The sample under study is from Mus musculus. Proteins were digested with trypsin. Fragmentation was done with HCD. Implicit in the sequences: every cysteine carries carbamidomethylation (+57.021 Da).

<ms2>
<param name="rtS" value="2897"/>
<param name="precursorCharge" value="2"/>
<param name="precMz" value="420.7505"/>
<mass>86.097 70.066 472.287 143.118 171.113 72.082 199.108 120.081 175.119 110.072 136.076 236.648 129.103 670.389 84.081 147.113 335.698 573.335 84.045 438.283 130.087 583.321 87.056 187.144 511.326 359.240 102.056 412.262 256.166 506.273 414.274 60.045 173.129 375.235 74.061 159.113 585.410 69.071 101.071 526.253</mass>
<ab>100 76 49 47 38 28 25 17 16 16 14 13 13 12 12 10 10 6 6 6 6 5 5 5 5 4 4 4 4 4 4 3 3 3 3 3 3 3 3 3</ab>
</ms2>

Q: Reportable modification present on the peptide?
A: Modifications to report: none.

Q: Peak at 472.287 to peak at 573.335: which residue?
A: Observed difference: 101.048. Matching residue: threonine (T). Residue mass: 101.048.

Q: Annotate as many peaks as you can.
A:
175.119 y1 +R
375.235 y3 +TV
472.287 y4 +P
236.648 y4^2+
573.335 y5 +T
670.389 y6 +P
335.698 y6^2+
171.113 b2 +GL
143.118 a2
199.108 internal-PT
70.066 immonium P
72.082 immonium V
74.061 immonium T
86.097 immonium L/I

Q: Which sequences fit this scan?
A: GLPTPTVR
Estimated probability: 0.99

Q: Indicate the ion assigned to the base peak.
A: The peak at m/z 86.097 belongs to immonium L/I, i.e. the immonium ion of leucine or isoleucine.